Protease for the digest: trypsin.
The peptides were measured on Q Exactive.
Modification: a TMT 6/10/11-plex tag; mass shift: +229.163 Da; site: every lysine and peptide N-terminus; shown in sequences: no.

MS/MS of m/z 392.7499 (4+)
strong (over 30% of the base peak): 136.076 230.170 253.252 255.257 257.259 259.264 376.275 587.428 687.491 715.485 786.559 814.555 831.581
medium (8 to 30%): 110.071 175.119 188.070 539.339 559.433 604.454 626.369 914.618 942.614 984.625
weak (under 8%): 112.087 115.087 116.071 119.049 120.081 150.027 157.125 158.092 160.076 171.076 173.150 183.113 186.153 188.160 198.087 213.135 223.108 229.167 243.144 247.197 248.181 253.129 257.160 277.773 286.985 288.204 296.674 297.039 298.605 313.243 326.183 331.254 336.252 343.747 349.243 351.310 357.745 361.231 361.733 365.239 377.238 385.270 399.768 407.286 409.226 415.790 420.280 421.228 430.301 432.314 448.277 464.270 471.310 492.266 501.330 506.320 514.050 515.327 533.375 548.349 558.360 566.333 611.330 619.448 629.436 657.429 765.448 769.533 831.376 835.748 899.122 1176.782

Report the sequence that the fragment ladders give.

Precursor m/z 392.7499 at 4+ works out to 1566.970 Da neutral mass.

y fragments, read from the C-terminus, starting with one water and one proton (19.018):
y1 376.275: +357.257 = K(+229.16)
y2 539.339: +163.064 = Y
y3 626.369: +87.030 = S
Interval from the last y ion to the full peptide (MH+): 941.61 = an unread stretch

Series: b; read from: N-terminus; start: a proton (1.007):
b1 587.428: +586.421 = K(+229.16) with the terminal +229.16
b2 715.485: +128.057 = Q
b3 814.555: +99.070 = V
b4 942.614: +128.059 = Q
Beyond the last b ion, up to the whole peptide (MH+, less water): 607.35 = an unread stretch

The peptide in the match is KQVQSYK, at 1566.970 Da by calculation.

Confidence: firm, 98%
What each peak is:
y1 376.275
y2 539.339
y3 626.369
b1 587.428
b2 715.485
b3 814.555
b4 942.614
b5++ 515.327
b2-H2O++ 349.243
b5-H2O++ 506.320
a1 559.433
a2 687.491
a3 786.559
a4 914.618
immonium Y 136.076
cleaved tag 230.170